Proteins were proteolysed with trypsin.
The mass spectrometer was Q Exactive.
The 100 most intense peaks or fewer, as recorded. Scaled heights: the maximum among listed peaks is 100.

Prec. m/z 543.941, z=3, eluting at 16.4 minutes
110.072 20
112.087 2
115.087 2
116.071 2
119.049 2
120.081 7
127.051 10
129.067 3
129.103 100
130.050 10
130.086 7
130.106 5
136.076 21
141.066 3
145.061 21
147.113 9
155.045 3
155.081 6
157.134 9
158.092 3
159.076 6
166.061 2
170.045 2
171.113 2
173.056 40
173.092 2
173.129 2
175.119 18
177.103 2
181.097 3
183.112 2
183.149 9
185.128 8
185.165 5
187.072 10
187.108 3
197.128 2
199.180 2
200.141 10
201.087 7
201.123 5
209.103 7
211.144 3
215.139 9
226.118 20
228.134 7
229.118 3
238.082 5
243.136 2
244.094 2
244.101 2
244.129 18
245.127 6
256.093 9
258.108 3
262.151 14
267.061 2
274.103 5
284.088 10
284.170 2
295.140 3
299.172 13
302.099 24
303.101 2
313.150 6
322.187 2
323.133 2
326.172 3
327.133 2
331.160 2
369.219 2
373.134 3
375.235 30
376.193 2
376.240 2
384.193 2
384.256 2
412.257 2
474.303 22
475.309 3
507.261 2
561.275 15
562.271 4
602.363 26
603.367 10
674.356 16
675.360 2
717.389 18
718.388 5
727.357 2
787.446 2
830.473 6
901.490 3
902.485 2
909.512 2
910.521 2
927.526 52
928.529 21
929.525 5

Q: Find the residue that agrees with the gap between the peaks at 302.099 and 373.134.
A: The gap equals 71.035 and corresponds to alanine (A), which has a residue mass of 71.037.

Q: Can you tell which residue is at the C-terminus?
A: That is arginine (R).

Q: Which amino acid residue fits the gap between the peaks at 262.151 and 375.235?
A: The residue mass of leucine or isoleucine (L/I) is 113.084, which matches the gap of 113.084.

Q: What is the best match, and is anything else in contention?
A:
  DGEASDKPIDGAVLSR (very strong, 99%)

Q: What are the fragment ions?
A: 175.12 y1 | 262.15 y2 | 375.24 y3 | 474.30 y4 | 602.36 y6 | 717.39 y7 | 830.47 y8 | 927.53 y9 | 173.06 b2 | 302.10 b3 | 373.13 b4 | 158.09 y1-NH3 | 245.13 y2-NH3 | 909.51 y9-H2O | 155.05 b2-H2O | 284.09 b3-H2O | 145.06 a2 | 274.10 a3 | 228.13 int GAV | 244.09 int DGA | 258.11 int GEA | 313.15 int SDK-H2O | 326.17 int PID | 331.16 int SDK | 112.09 imm(R-NH3) | 303.10 b3 isotope | 376.24 y3 isotope | 475.31 y4 isotope | 603.37 y6 isotope | 718.39 y7 isotope | 910.52 y9-H2O isotope | 928.53 y9 isotope | 929.53 y9 2nd isotope

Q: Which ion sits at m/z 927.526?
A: At m/z 927.526 the ion is y9, which denotes the last 9 residues (PIDGAVLSR), charge 1+.

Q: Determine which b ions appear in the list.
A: b2, b3 and b4.

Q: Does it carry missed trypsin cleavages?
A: Missed sites: 0.